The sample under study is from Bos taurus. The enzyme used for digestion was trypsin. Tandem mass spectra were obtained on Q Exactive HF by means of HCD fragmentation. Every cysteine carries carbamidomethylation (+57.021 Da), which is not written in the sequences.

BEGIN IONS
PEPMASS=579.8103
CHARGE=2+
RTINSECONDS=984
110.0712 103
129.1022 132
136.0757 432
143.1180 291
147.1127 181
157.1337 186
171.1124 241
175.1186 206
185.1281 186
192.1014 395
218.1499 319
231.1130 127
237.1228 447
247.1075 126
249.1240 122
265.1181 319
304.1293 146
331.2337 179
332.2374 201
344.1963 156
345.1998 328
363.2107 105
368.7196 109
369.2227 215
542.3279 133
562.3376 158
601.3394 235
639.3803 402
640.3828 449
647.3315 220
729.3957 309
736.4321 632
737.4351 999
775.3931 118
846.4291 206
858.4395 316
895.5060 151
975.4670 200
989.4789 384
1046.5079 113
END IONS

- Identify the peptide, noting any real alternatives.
  YTGTPPPNLAK (prob. 0.99)

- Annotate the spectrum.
  147.1127 = y1 +K, 218.1499 = y2 +A, 331.2337 = y3 +L, 542.3279 = y5 +PN, 639.3803 = y6 +P, 736.4321 = y7 +P, 368.7196 = y7^2, 265.1181 = b2 +YT, 129.1022 = y1-H2O, 247.1075 = b2-H2O, 304.1293 = b3-H2O, 237.1228 = a2, 136.0757 = Y immonium

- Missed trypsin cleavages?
  The peptide contains none.

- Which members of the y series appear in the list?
  y1, y2, y3, y5, y6 and y7.